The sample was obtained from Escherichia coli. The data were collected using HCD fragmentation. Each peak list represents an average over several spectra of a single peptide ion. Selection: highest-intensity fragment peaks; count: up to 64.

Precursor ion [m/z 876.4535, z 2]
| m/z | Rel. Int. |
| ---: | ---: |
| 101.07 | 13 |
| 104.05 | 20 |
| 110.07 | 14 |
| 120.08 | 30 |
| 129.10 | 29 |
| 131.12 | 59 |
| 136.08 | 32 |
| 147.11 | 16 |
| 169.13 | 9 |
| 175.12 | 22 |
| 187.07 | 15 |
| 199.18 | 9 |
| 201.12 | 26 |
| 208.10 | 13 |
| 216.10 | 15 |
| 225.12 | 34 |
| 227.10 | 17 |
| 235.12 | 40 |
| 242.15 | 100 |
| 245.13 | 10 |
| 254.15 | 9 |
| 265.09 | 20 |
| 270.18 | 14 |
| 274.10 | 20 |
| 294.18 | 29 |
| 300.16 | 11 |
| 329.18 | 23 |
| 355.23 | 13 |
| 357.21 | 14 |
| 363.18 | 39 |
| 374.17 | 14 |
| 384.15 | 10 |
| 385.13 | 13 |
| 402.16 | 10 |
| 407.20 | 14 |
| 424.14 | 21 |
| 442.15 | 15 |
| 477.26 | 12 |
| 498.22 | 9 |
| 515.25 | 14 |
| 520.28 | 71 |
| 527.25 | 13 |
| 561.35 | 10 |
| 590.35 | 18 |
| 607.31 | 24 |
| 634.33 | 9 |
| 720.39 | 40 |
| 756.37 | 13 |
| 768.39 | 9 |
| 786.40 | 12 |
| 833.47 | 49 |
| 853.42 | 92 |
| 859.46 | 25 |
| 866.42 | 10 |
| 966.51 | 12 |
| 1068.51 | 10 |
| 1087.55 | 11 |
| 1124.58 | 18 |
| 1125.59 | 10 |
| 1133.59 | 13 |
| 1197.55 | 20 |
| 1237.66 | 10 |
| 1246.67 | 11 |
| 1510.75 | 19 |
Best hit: IQSGELSAIPHQLIMD, firm, 99%
PTMs: none; Formula: C76H126N20O25S; Explained intensity: 43%; From protein: D-tagatose-1,6-bisphosphate aldolase subunit GatZ (gatZ, P0C8J8); Stretches of unproven order: I1-Q2, G4-E5, S7-A8, Q12-I14, M15-D16
Fragment ions: 265.09: y2, 756.37: y6, 853.42: y7, 966.51: y8, 1124.58: y10, 1237.66: y11, 1510.75: y14, 242.15: b2, 329.18: b3, 515.25: b5, 786.40: b8, 1133.59: b11, 225.12: b2-NH3, 498.22: b5-NH3, 768.39: b8-H2O, 274.10: internal SGE, 300.16: internal GEL, 355.23: internal QLI, 363.18: internal PHQ, 402.16: internal QSGE, 720.39: internal PHQLIM, 101.07: immonium Q, 104.05: immonium M, 110.07: immonium H, 1125.59: y10 M+1